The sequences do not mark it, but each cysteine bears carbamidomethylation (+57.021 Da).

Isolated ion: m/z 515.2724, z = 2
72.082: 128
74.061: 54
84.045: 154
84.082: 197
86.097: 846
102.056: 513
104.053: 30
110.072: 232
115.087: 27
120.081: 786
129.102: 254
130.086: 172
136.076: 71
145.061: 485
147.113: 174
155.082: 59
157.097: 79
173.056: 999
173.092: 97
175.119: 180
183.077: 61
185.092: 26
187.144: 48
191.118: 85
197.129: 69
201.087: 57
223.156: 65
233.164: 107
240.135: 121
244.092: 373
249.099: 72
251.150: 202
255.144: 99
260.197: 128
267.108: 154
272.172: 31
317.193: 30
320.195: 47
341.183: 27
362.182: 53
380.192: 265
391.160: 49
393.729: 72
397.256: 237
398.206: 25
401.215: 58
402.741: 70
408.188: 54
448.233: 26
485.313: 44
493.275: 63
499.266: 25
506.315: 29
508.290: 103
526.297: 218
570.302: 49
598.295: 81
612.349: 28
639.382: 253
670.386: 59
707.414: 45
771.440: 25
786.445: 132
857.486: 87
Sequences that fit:
1. (+43.01)-EAFLEHLK | 99%
Modified residues: carbamylation on the N-terminus
Formula: C47H72N12O14
Monoisotopic mass: 1028.5291 Da
Mass error: +1.1 ppm
Share of listed intensity explained: 78%
Backbone bonds with an ion: 7 of 7
From protein: Sickle tail protein homolog (KIAA1217, Q5T5P2)
Protein positions: 91-98
Neutral mass: 1028.530 Da
Order not fixed by the main ion series: none
Assignments: 173.056 b1; 86.097 imm(L/I); 120.081 imm(F); 102.056 imm(E); 145.061 a1; 244.092 b2; 380.192 LEH internal; 129.102 y1-H2O; 639.382 y5; 397.256 y3; 110.072 imm(H); 526.297 y4; 251.150 HL internal; 84.082 imm(K-NH3); 147.113 y1; 130.086 y1-NH3; 84.045 imm(E-H2O); 267.108 EH internal; 786.445 y6; 260.197 y2; 508.290 y4-H2O; 857.486 y7; 393.729 y6²⁺; 249.099 EH-H2O internal; 223.156 HL-CO internal; 493.275 LEHL internal; 362.182 LEH-H2O internal; 391.160 b3; 320.195 y5²⁺

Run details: The sample was obtained from Homo sapiens. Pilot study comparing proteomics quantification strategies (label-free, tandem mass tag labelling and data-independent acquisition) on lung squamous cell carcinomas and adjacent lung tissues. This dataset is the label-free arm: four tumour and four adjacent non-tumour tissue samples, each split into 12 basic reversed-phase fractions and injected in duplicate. Sample details: material: lung tissue; clinical group: adjacent non-tumor lung; method: label-free LC-MS/MS, Q Exactive, basic reversed-phase fractionation; fraction: bRPLC fraction 01. The sample was digested using trypsin. The method of fragmentation was HCD.